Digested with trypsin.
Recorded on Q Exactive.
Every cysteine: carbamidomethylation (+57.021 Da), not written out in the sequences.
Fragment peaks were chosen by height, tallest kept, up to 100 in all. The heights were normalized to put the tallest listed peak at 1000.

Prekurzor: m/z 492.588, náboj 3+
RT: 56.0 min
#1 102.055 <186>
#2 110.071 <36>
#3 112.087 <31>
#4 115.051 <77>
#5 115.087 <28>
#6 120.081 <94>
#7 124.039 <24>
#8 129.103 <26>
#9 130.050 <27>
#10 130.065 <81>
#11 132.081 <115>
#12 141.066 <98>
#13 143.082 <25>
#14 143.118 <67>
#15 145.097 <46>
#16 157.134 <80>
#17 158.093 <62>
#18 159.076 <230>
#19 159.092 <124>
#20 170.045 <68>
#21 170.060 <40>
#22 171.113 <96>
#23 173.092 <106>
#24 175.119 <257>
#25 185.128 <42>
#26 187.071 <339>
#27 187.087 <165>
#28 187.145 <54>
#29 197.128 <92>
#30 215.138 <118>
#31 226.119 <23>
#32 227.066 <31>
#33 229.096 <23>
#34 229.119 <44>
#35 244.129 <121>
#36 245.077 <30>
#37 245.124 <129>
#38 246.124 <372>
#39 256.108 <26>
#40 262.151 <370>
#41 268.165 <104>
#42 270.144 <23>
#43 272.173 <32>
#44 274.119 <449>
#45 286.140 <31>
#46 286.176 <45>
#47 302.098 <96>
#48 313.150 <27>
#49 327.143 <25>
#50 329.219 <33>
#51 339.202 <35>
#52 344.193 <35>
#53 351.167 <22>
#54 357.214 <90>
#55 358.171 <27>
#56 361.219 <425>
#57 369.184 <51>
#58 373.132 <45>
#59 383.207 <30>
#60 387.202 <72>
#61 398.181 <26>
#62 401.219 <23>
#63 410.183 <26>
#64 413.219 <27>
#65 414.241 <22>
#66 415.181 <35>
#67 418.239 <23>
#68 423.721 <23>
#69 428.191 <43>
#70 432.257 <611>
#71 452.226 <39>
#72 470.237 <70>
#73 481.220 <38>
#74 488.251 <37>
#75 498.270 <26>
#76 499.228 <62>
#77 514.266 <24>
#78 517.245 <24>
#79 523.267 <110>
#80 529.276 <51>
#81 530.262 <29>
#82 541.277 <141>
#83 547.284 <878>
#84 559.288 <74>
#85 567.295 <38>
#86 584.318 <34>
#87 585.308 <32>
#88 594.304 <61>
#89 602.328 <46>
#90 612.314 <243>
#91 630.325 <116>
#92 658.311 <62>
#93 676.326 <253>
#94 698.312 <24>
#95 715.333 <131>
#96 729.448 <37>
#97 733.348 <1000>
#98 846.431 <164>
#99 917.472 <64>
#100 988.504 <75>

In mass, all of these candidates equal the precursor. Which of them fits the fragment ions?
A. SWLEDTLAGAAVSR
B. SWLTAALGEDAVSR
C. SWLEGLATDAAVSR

The answer is B. b and y ions matched to peaks: 6 for A, 16 for B and 6 for C.

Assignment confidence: 99%
Identified fragments: 102.055 = imm. E, 112.087 = imm. R-NH3, 115.087 = int. AA-CO, 143.082 = int. AA, 143.118 = int. LG-CO, 145.097 = int. TA-CO, 157.134 = int. AL-CO, 158.093 = y_1-NH3, 159.076 = int. GE-CO, 159.092 = imm. W, 171.113 = int. LG, 173.092 = int. TA, 175.119 = y_1, 185.128 = int. AL, 187.071 = int. GE, 187.145 = int. LT-CO, 197.128 = int. LT-H2O, 215.138 = int. LT, 226.119 = int. TAA-H2O, 227.066 = int. ED-H2O, 244.129 = int. TAA, 245.077 = int. ED, 245.124 = y_2-NH3, 246.124 = a_2, 256.108 = b_2-H2O, 262.151 = y_2, 268.165 = int. LTA-H2O, 274.119 = b_2, 286.140 = int. DAV, 286.176 = int. LTA, 302.098 = int. GED, 344.193 = y_3-NH3, 357.214 = int. LTAA, 358.171 = y_7-H2O 2+, 361.219 = y_3, 383.207 = int. WLT-H2O, 387.202 = b_3, 401.219 = int. WLT, 414.241 = y_4-H2O, 415.181 = int. LGED, 423.721 = y_8 2+, 432.257 = y_4, 470.237 = b_4-H2O, 488.251 = b_4, 529.276 = y_5-H2O, 530.262 = y_5-NH3, 541.277 = b_5-H2O, 547.284 = y_5, 559.288 = b_5, 602.328 = a_6, 612.314 = b_6-H2O, 630.325 = b_6, 658.311 = y_6-H2O, 676.326 = y_6, 715.333 = y_7-H2O, 733.348 = y_7, 846.431 = y_8, 917.472 = y_9, 988.504 = y_10